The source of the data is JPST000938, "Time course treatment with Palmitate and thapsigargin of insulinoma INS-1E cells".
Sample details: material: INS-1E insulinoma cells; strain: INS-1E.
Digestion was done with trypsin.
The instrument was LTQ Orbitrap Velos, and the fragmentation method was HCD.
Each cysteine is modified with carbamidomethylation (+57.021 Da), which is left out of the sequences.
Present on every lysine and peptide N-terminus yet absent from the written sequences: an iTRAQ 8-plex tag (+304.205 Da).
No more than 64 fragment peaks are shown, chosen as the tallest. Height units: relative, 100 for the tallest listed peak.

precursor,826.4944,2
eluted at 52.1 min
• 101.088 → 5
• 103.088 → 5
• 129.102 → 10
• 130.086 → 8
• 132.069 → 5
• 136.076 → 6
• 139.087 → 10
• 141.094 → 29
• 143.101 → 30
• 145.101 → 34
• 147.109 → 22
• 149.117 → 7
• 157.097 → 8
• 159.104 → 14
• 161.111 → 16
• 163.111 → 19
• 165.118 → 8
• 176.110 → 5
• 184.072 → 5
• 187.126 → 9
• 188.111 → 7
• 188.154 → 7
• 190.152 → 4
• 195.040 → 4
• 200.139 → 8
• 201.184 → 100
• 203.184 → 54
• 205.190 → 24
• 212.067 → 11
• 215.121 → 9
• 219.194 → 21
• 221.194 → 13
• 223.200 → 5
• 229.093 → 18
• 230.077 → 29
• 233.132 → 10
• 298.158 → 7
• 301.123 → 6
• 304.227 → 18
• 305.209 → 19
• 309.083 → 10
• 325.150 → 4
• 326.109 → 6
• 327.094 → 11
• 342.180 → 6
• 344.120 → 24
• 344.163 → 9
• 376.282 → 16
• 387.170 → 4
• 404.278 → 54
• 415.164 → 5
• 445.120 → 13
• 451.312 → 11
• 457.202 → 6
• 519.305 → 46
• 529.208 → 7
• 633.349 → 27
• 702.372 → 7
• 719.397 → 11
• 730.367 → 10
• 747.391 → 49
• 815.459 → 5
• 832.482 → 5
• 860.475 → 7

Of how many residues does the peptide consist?
The peptide has 9 residues.

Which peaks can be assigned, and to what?
451.312  y1 +K
404.278  b1 +V
519.305  b2 +D
633.349  b3 +N
747.391  b4 +N
860.475  b5 +L
730.367  b4-17
376.282  a1
719.397  a4
832.482  a5
342.180  NNL internal
344.120  DNN internal
457.202  DNNL internal
305.209  intact tag

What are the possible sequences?
#1 VDNNLIVEK (near certain, 99%)